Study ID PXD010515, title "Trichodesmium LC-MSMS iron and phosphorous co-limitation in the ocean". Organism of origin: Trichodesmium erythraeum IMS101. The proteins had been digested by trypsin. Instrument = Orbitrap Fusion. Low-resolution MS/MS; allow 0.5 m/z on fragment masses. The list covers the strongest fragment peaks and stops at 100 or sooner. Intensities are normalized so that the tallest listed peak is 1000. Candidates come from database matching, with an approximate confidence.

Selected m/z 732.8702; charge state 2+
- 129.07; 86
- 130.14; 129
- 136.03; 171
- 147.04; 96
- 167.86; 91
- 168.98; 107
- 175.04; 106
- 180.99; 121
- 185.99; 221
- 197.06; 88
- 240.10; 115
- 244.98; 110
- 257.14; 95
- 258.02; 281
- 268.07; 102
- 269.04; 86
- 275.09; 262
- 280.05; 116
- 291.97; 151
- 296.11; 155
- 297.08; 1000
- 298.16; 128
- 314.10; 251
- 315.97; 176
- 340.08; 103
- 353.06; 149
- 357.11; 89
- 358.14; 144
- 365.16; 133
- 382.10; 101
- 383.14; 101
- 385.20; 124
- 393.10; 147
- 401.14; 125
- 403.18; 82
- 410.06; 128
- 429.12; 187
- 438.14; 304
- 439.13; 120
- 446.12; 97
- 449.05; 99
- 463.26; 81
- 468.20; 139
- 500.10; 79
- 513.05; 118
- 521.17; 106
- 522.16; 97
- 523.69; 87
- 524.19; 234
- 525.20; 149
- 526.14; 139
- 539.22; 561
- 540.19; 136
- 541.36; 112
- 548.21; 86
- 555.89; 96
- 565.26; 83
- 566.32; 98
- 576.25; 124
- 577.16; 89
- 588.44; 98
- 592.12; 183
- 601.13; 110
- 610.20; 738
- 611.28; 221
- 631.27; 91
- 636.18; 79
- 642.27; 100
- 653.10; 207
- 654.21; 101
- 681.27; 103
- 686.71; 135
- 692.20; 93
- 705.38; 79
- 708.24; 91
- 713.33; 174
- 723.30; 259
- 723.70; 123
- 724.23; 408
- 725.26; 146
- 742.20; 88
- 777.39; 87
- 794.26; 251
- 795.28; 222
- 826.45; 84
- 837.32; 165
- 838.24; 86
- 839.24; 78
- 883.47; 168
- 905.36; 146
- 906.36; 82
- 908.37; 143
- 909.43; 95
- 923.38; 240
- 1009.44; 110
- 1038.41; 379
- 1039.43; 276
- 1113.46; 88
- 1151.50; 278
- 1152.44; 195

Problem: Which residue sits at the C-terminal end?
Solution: Lysine, i.e. K.

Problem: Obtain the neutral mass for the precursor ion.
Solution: The value is 1463.726 Da, the product of (m/z − 1.00728) and 2.

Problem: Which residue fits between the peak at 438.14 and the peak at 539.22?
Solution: The match is threonine (T): gap 101.08, residue mass 101.05.

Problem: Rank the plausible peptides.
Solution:
* QGQLDEAIATYQK - 99%

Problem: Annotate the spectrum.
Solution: Imm-Y (136.03), y1 (147.04), b2-17 (168.98), b2 (185.99), y2-17 (258.02), y2 (275.09), b3-18 (296.11), b3-17 (297.08), b3 (314.10), b4-17 (410.06), y3 (438.14), y3 isotope (439.13), y4-18 (521.17), b5-18 (524.19), y4 (539.22), y4 isotope (540.19), y10(2+) (576.25), y5 (610.20), y5 isotope (611.28), y6-18 (705.38), y6 (723.30), prec-18(2+) (723.70), b7 (742.20), y7 (794.26), b8-18 (837.32), b8-18 isotope (838.24), y8-18 (905.36), b9-18 (908.37), b9-18 isotope (909.43), y8 (923.38), b10-18 (1009.44), y9 (1038.41), y9 isotope (1039.43), y10 (1151.50), y10 isotope (1152.44)

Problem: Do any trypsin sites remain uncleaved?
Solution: It has none.

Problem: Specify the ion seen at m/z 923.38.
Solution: m/z 923.38, ion y8, the last 8 residues (EAIATYQK), charge 1+.